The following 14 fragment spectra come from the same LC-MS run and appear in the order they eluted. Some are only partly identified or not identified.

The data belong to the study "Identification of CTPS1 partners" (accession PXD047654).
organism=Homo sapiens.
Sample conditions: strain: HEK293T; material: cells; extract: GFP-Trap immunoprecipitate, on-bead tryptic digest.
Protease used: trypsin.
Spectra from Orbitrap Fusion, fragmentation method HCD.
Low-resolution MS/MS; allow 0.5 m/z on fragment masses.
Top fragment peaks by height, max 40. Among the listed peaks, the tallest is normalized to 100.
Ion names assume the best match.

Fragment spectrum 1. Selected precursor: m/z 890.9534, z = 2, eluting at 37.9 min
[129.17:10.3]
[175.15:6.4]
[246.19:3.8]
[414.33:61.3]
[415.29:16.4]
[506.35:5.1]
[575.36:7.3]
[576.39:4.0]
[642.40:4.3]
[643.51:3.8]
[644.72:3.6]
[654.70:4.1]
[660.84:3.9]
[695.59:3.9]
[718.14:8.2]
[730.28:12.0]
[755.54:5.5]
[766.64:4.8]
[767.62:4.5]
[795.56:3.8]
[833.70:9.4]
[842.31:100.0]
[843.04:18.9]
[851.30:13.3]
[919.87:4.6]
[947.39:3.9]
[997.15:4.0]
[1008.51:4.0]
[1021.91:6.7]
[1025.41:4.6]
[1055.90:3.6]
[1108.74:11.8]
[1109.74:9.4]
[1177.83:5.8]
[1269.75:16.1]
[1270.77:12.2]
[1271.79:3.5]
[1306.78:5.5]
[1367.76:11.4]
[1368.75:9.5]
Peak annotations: y1 175.15, y2 246.19, y4 414.33, y6 642.40, y7 755.54, y10 1108.74, b4 506.35, b11 1367.76, y11-H3PO4 1177.83, y12-H3PO4 1306.78, y13-H3PO4++ 718.14, b5-H3PO4 575.36, b8-H2O 1008.51, b11-H3PO4 1269.75, prec-H3PO4++ 842.31, y4 13C 415.29, y10 13C 1109.74, b11-H3PO4 13C 1270.77, b11 13C 1368.75
Hits:
1. TFKES[Phospho]PKQILDPAAR (0.98)
Theoretical neutral mass: 1779.8921 Da | Backbone bonds with an ion: 7 of 14 | Observed mass: 1779.892 Da

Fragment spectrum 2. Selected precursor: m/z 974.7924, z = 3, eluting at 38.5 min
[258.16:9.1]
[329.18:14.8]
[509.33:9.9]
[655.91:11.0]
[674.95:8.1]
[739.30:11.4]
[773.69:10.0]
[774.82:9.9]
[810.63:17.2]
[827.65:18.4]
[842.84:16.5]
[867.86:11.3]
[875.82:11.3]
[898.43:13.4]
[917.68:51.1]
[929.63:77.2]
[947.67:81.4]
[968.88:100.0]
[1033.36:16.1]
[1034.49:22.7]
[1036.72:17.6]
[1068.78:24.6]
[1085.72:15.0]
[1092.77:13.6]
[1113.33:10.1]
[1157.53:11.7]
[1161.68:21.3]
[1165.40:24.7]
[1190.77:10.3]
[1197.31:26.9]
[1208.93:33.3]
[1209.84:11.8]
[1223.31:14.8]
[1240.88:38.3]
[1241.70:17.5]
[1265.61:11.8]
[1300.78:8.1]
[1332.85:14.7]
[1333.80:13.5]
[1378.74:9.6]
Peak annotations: y12++ 674.95, y15++ 842.84, y18++ 1033.36, y19++ 1068.78, y22++ 1197.31, y23++ 1240.88, y23+++ 827.65, y25++ 1332.85, b2 258.16, b3 329.18, b23-H2O++ or b23-NH3++ 1208.93, prec-H2O+++ 968.88
Hits:
1. QEALSGSLADHEYTARPNAFGM[Oxidation]AQANR via the M+1 peak (0.80)
2. something unlisted (0.20)
Observed mass: 2921.355 Da (M+1 peak)

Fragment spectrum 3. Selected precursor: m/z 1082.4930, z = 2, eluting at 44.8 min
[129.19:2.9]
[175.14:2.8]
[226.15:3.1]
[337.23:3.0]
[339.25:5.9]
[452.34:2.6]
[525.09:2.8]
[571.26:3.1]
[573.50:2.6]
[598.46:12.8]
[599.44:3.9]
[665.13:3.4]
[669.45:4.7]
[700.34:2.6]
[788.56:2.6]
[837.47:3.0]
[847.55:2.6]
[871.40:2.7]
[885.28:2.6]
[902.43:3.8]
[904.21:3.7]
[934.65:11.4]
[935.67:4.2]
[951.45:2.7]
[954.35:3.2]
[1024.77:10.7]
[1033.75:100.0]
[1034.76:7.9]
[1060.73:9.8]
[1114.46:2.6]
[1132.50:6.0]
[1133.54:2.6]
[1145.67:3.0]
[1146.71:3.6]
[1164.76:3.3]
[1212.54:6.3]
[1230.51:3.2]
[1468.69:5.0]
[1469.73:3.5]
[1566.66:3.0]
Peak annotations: y5 598.46, y6 669.45, y8 837.47, y9 934.65, y11 1164.76, b7 885.28, b10 1230.51, b14 1566.66, y11-H2O 1146.71, b5-H3PO4 571.26, b6-H3PO4 700.34, b8-H3PO4 902.43, b10-H3PO4 1132.50, b10-H2O 1212.54, b14-H3PO4 1468.69, b17-H3PO4++ 904.21, prec-H3PO4++ 1033.75, y5 13C 599.44, y9 13C 935.67, b10-H3PO4 13C 1133.54, b14-H3PO4 13C 1469.73
Hits:
1. RESES[Phospho]ESDETPPAAPQLIK (0.40)
2. RES[Phospho]ESESDETPPAAPQLIK (0.35)
3. RESESES[Phospho]DETPPAAPQLIK (0.15)
Observed mass: 2162.971 Da

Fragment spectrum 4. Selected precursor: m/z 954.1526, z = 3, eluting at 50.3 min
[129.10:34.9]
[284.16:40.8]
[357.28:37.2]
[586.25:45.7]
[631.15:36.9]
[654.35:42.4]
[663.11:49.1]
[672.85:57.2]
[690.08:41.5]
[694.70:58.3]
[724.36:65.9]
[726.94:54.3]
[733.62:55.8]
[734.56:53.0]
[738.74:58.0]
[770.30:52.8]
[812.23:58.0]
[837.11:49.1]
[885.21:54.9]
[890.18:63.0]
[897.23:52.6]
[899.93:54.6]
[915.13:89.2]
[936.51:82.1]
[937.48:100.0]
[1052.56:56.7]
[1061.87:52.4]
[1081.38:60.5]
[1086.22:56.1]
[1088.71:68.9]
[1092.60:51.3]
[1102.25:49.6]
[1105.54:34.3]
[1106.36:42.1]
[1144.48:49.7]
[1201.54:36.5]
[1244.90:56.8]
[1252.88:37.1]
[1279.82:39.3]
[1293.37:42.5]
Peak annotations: y3 357.28, y19++ 1061.87, y20++ 1105.54, y23++ 1279.82, b9 937.48, y1-H2O 129.10, b3-H2O or y5++ 284.16
Hits:
1. STLADYSAQKDLEPESDRSAQPLPLK via the M+1 peak (0.40)
2. something unlisted (0.60)
Observed mass: 2859.436 Da (M+1 peak)

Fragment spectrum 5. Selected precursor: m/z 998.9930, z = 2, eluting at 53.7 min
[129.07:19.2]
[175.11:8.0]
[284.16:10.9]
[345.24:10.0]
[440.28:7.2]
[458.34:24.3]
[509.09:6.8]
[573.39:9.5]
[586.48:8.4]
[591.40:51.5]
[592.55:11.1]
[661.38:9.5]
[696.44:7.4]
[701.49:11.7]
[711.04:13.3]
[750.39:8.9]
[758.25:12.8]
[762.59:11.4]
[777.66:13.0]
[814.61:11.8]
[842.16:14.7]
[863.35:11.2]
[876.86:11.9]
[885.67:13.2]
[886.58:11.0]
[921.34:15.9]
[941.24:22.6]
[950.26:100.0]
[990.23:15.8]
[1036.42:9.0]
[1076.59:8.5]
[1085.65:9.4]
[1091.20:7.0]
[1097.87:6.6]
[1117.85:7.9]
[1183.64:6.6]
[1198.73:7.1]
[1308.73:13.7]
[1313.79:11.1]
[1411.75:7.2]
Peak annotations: y2 284.16, y5 591.40, y6 758.25, y7 921.34, y8 1036.42, y9 1183.64, y11 1411.75, b3 345.24, b4 458.34, b5 586.48, b6 701.49, b7 814.61, b9 1076.59, y1-H2O 129.07, y5-H2O 573.39, y9-H3PO4 1085.65, y10-H3PO4 1198.73, y11-H3PO4 1313.79, y14-H3PO4++ 842.16, b4-H2O 440.28, b11-H3PO4 1308.73, prec-H3PO4++ 950.26, prec-H2O++ 990.23
Hits:
1. SEKLKDLFDYS[Phospho]PPLHK (0.99)
Theoretical neutral mass: 1995.9707 Da | Backbone bonds with an ion: 10 of 15 | Observed mass: 1995.971 Da

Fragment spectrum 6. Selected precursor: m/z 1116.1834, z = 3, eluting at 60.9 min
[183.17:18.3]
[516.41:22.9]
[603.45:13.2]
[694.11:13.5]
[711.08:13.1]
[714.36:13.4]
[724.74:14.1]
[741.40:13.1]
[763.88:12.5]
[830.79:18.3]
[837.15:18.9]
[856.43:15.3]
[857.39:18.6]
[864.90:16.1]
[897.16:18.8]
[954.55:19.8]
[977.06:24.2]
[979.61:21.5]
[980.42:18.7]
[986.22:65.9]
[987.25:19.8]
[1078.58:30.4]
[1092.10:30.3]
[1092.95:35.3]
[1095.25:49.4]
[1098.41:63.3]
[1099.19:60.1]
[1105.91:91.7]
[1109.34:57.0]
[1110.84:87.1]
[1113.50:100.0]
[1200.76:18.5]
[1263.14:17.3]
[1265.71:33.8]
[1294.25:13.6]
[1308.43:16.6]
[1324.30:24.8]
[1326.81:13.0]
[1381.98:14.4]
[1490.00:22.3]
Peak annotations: y5 516.41, y6 603.45, y12++ 694.11, y18++ 986.22, y20++ 1109.34, y24++ 1324.30, y25++ 1381.98, y30+++ 1092.10, y18-H2O++ 977.06, b17-H2O++ or a9 857.39
Hits:
1. ASPITNDGEDEFVPSDGLDKDEYTFSPGKSK via the M+1 peak (0.60)
2. something unlisted (0.40)
Observed mass: 3345.528 Da (M+1 peak)

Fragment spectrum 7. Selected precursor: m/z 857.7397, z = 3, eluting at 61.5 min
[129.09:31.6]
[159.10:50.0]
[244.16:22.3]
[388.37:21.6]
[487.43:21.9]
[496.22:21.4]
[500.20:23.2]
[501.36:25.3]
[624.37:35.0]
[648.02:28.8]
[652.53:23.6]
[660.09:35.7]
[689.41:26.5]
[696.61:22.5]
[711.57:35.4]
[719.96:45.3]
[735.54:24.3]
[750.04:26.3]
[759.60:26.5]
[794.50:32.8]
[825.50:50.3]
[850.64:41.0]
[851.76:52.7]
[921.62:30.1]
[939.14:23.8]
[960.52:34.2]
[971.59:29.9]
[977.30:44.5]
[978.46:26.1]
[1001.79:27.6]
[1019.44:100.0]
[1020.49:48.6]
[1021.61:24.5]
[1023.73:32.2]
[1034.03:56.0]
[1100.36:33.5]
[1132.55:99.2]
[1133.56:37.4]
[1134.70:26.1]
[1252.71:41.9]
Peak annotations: y4 496.22, y5 624.37, y7 850.64, y8 921.62, y11 1252.71, y12++ 719.96, y19++ 1100.36, b5 500.20, b10 1019.44, b11 1132.55, b12++ 660.09, b15++ 825.50, y2-H2O 244.16, b10-H2O++ 501.36, a1 or y1-H2O 129.09, prec-H2O+++ 851.76, Imm-W 159.10, b10 13C 1020.49, b11 13C 1133.56
Hits:
1. RGTGQSDDSDIWDDTALIKAYDK via the M+1 peak (0.90)
Theoretical neutral mass: 2569.1932 Da | Backbone bonds with an ion: 9 of 22 | Observed mass: 2570.197 Da (M+1 peak)

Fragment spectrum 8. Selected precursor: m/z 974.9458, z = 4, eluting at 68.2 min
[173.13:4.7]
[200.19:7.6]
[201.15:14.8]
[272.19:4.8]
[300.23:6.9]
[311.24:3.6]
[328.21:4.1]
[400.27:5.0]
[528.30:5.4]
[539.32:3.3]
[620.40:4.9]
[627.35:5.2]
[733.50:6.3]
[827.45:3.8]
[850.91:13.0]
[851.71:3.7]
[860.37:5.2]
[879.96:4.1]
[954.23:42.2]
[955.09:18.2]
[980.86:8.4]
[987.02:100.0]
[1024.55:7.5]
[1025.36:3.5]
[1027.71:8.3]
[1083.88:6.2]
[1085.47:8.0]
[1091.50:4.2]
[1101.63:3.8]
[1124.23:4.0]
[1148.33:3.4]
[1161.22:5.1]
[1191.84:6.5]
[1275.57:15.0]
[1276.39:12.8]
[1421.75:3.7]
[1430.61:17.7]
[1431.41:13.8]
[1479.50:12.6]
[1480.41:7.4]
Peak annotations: y5 620.40, y6 733.50, y10 1101.63, y25++ 1430.61, y25+++ 954.23, y26++ 1479.50, b2 201.15, b3 272.19, b4 400.27, b5 528.30, b6 627.35, b8 827.45, b12 1191.84, y25-H2O++ 1421.75, a2 173.13, y26-H2O+++ or y26-NH3+++ 980.86
Hits:
1. AEAQQVEALPGPSLDQWHRS[Phospho]AGEEEDGPVLTDEQK (0.40)
2. AEAQQVEALPGPS[Phospho]LDQWHRSAGEEEDGPVLTDEQK (0.35)
3. something unlisted (0.25)
Observed mass: 3895.754 Da

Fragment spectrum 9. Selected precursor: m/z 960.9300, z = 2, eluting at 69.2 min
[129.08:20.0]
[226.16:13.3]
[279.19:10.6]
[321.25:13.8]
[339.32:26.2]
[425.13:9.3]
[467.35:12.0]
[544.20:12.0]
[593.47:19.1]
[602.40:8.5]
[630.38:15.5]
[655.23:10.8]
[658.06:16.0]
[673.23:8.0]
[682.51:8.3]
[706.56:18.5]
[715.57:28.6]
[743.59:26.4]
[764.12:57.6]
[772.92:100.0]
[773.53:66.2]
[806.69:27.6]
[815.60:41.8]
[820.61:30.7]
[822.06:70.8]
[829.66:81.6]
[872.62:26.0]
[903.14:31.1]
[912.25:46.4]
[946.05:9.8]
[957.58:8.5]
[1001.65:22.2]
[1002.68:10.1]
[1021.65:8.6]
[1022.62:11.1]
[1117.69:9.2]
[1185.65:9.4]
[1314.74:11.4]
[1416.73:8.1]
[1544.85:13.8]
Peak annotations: y2 279.19, b2 226.16, b3 339.32, b4 467.35, b5 630.38, b6 743.59, b7 872.62, b8 1001.65, b13++ 822.06, b3-H2O 321.25, b10-H3PO4 1185.65, b10-H3PO4++ 593.47, b11-H3PO4 1314.74, b11-H3PO4++ 658.06, b13-H3PO4 1544.85, b13-H3PO4++ 772.92, b14-H3PO4++ 829.66, a5 602.40, a6 or b12-H3PO4++ 715.57, prec-H3PO4++ 912.25, b8 13C 1002.68
Hits:
1. KPIKYLEES[Phospho]DEDDLF (0.98)
Theoretical neutral mass: 1919.8442 Da | Backbone bonds with an ion: 8 of 14 | Observed mass: 1919.845 Da

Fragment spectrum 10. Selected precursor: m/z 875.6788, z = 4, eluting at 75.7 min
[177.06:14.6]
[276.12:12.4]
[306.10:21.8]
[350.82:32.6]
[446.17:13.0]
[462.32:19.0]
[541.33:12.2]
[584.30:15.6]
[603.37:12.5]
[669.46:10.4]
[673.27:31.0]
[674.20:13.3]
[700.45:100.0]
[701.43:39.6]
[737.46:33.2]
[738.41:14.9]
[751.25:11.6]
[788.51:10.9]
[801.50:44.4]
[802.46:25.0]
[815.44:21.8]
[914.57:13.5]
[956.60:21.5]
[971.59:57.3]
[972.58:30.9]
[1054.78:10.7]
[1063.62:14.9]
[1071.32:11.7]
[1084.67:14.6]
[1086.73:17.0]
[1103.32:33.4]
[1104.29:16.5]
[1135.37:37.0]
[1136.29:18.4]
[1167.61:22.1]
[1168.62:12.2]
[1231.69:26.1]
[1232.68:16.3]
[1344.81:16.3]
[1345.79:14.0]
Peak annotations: y5 603.37, y6 700.45, y6++ 350.82, y7 801.50, y8 914.57, y9 971.59, y10 1084.67, y21++ 1086.73, y22++ 1135.37, b3 276.12, b6 541.33, b8 737.46, b12 1063.62, b14 1231.69, y11-H2O 1167.61, y6 13C 701.43, b8 13C 738.41, y7 13C 802.46, y9 13C 972.58, y11-H2O 13C 1168.62, b14 13C 1232.68
Hits:
1. GAM[Oxidation]PPAPVPAGTPAPPGPATMM[Dioxidation]PDGTLGLTPPTTER (0.20)
2. GAM[Oxidation]PPAPVPAGTPAPPGPATM[Dioxidation]MPDGTLGLTPPTTER (0.20)
3. something unlisted (0.60)
Observed mass: 3498.686 Da

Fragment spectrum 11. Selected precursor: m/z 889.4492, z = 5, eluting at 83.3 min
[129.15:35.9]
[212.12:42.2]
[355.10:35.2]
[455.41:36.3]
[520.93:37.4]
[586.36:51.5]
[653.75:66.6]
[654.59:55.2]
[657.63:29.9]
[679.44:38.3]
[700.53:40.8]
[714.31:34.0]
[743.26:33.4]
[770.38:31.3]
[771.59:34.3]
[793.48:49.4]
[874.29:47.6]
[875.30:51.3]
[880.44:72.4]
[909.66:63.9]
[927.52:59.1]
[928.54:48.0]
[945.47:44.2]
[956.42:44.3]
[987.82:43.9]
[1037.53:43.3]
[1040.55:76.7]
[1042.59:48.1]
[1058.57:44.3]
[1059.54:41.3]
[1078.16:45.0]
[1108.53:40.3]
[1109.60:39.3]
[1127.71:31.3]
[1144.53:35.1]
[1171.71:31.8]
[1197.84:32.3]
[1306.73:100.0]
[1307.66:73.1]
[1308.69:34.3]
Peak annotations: y5 679.44, y6 793.48, y8 1037.53, y9 1108.53, y11 1306.73, b6 743.26, b8 945.47, b9 1058.57, b10 1171.71, b10++ 586.36, b8-H2O 927.52, b9-H2O 1040.55, y11 13C 1307.66
Hits:
1. IHYLDTTTLIEPAPRYPSPPM[Oxidation]GSVSAPNLPTAEDNLEYVR via the M+2 peak (0.90)
Theoretical neutral mass: 4440.1948 Da | Backbone bonds with an ion: 9 of 39 | Observed mass: 4442.210 Da (M+2 peak)

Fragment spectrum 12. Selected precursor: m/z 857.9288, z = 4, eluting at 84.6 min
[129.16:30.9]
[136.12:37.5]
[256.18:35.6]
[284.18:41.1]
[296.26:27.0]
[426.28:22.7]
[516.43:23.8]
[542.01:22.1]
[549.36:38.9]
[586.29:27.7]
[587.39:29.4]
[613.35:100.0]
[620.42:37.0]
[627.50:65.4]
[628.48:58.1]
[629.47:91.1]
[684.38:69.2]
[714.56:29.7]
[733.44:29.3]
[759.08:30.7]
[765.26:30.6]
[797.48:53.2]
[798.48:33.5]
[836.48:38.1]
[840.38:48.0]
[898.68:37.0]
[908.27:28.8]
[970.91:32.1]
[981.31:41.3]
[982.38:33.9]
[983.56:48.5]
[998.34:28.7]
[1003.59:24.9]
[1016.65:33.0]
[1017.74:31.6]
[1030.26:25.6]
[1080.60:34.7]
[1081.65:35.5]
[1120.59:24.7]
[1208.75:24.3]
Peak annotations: y4 516.43, y5 613.35, y6 684.38, y7 797.48, y8 983.56, y9 1080.60, y10 1208.75, y21+++ 765.26, y25+++ 908.27, b3-H2O 296.26, y7 13C 798.48
Hits:
1. ITVFDENADEASTAELSKPTVQPWIAPPM[Oxidation]PR via the M+2 peak (0.90)
Theoretical neutral mass: 3425.6813 Da | Backbone bonds with an ion: 9 of 30 | Observed mass: 3427.686 Da (M+2 peak)

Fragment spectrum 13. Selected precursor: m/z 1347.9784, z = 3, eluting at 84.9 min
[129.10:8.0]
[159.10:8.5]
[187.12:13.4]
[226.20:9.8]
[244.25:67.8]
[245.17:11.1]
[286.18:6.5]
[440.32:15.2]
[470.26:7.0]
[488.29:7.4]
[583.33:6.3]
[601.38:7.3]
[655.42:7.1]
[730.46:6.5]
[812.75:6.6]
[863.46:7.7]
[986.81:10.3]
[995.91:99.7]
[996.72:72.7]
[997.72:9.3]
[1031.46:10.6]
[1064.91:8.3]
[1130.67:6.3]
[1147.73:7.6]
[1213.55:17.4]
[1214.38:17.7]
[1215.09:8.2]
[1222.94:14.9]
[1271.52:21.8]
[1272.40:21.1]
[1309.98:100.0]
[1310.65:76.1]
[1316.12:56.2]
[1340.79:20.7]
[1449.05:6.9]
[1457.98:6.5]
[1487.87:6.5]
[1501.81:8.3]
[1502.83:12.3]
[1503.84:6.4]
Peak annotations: y2 244.25, y4 440.32, y6 655.42, y14++ 812.75, y18++ 995.91, y22++ 1222.94, b2 187.12, b3 286.18, b5 488.29, b6 601.38, b7 730.46, b10 1031.46, b11 1130.67, b15 1501.81, y1-H2O 129.10, y2-H2O 226.20, y22-H2O++ 1213.55, b5-H2O 470.26, b6-H2O 583.33, a2 159.10, y23++ or y24-H3PO4++ 1271.52
Hits:
1. SVVSDLEADDVKGSVPLSSS[Phospho]PPATHFPDETEITNPVPK (0.45)
2. SVVSDLEADDVKGSVPLS[Phospho]SSPPATHFPDETEITNPVPK (0.10)
3. SVVSDLEADDVKGSVPLSS[Phospho]SPPATHFPDETEITNPVPK (0.10)
4. SVVSDLEADDVKGSVPLSSSPPATHFPDET[Phospho]EITNPVPK (0.10)
5. something unlisted (0.25)
Observed mass: 4040.913 Da

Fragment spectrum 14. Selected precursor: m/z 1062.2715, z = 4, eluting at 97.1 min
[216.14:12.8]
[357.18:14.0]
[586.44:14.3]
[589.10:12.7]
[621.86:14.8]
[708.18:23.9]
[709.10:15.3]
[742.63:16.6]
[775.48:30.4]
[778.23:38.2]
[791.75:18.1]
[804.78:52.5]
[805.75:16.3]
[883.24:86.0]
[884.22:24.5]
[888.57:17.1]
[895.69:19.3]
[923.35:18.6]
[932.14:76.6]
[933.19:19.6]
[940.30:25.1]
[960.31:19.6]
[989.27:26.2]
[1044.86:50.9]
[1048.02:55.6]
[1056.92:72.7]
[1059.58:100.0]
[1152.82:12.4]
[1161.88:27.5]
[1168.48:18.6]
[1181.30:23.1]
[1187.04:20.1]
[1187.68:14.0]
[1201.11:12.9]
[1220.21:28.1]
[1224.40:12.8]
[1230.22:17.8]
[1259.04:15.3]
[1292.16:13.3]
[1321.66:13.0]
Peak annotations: y7 775.48, y8 888.57, y13++ 708.18, y17++ 932.14, y18++ 989.27, y14-H3PO4++ 742.63, y15-H3PO4++ 778.23, y18-H3PO4++ 940.30, y20-H3PO4++ 1048.02, b4-H2O 357.18, b11-H2O 1059.58, y17-H3PO4++ or y16++ 883.24
Hits:
1. ADTSSQGALVFLSKDYEIESQNPLAS[Phospho]PTNTLLGSAKEQR (0.80)
2. something unlisted (0.20)
Observed mass: 4245.057 Da